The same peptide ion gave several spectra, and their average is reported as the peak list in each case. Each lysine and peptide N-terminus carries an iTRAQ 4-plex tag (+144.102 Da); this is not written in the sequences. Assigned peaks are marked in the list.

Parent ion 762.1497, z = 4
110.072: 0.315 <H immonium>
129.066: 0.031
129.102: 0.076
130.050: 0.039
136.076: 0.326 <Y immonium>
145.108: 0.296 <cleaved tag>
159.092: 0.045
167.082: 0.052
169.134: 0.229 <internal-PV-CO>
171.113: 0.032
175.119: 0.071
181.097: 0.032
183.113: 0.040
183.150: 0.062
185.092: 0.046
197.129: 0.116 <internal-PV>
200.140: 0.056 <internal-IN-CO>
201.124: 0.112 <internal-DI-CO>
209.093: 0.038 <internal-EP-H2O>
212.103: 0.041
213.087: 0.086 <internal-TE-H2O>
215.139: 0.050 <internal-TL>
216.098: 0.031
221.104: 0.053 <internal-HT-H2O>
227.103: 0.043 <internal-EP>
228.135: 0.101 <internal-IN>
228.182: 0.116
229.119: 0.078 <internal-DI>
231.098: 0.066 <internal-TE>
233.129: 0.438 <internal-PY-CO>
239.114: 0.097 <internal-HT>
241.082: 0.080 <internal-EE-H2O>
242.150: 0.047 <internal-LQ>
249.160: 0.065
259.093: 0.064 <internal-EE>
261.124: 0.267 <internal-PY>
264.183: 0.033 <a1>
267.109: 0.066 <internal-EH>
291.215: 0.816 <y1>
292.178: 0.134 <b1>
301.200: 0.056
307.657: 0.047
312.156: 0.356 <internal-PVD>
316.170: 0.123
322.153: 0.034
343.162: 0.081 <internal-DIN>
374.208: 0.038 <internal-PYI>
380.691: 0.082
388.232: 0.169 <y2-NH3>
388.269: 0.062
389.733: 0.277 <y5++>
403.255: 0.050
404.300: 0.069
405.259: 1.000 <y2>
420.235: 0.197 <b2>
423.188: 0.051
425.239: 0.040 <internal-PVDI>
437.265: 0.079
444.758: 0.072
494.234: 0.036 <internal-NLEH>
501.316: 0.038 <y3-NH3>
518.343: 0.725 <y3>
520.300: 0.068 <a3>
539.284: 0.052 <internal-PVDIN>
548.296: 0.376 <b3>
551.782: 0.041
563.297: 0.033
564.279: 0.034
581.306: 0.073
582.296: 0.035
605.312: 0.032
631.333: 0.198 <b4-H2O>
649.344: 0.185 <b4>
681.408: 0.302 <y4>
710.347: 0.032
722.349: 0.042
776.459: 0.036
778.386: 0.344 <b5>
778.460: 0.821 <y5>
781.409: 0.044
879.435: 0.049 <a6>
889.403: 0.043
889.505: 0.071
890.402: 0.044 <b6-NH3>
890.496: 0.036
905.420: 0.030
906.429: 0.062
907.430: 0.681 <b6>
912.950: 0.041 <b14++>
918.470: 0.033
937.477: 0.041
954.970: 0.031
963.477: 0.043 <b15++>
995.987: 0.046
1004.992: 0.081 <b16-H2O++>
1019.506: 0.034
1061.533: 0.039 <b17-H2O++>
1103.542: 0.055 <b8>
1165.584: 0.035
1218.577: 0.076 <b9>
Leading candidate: FQQTEEPVDINLEHTTLQPYINK (confident, 99%)
Modified residues: only the fixed ones
Molecular formula: C131[13C]6H213N33[15N]2O43
Intensity explained: 81%
Bonds covered: 15 of 22
Order not shown by the fragments: P7-V8, I10-H14, T16-Q18

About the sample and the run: The sample is from Plasmodium falciparum. Peptides were fragmented with HCD.